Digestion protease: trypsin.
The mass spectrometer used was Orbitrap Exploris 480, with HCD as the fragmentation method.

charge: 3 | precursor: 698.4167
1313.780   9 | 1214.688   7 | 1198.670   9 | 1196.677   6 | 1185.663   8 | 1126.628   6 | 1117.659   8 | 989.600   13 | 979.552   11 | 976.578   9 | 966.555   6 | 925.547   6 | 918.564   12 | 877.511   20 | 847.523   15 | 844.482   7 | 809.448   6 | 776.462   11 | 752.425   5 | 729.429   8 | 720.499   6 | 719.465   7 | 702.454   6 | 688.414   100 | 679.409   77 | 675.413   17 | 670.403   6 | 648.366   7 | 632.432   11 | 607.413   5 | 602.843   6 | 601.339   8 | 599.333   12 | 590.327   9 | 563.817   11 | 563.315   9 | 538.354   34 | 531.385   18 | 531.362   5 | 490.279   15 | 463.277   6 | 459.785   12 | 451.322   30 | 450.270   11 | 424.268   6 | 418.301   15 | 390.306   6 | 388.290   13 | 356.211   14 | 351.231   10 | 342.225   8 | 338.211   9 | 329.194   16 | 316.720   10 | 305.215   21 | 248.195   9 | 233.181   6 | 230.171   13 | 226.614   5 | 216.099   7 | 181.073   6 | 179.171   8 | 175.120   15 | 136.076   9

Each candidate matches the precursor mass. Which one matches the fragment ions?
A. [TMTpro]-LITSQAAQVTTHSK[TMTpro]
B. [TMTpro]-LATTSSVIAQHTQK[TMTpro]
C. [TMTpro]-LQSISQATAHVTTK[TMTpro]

Option A.

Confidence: 99%
What each peak is: [(305.22, "tag ion"), (338.21, "y3++"), (390.31, "a1"), (418.30, "b1"), (451.32, "y1"), (531.39, "b2"), (538.35, "y2"), (632.43, "b3"), (675.41, "y3"), (719.47, "b4"), (776.46, "y4"), (847.52, "b5"), (877.51, "y5"), (918.56, "b6"), (976.58, "y6"), (989.60, "b7"), (1117.66, "b8")]